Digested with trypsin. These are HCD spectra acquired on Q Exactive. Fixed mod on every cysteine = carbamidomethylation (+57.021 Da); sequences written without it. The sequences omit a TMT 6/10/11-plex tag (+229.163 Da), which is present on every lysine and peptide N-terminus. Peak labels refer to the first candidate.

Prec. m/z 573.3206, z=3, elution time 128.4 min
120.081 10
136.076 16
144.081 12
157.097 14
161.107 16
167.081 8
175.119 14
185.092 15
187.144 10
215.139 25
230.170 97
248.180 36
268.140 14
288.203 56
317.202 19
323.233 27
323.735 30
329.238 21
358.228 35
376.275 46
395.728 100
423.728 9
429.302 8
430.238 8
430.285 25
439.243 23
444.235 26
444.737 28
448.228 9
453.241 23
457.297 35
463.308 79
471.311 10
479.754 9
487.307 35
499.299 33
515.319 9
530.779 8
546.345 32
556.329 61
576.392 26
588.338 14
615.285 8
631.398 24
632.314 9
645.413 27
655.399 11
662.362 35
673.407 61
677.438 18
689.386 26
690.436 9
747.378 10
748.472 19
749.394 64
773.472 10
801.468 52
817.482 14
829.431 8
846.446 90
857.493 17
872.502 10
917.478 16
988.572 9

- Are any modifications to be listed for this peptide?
  Negative.

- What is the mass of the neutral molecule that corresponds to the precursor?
  1716.940 Da. Working: subtract the proton mass 1.00728 from the m/z, then multiply by 3.

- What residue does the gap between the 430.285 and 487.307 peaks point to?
  The gap comes to 57.022. The residue that fits is glycine (G), residue mass 57.021.

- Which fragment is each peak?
  immonium Y (136.08) | y2 (215.14) | cleaved tag (230.17) | b1 (317.20) | y8++ (423.73) | b2 (430.29) | int(YGAR) (448.23) | b3 (487.31) | y5 (499.30) | b4-H2O (556.33) | int(PSYGAR) (632.31) | a5 (645.41) | b5-H2O (655.40) | y6 (662.36) | b5 (673.41) | y7 (749.39) | a6 (773.47) | b6 (801.47) | y8 (846.45) | b7 (872.50) | y9 (917.48)

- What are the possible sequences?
  * SLGSVQAPSYGARPV | 0.99

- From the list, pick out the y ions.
  y2, y5, y6, y7, y8 and y9.

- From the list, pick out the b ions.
  b1, b2, b3, b5, b6 and b7.

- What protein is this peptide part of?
  Keratin, type I cytoskeletal 18 (KRT18, P05783), residues 15 to 29.

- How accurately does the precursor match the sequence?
  Since the calculated m/z is 573.3193, the error works out to +2.2 ppm.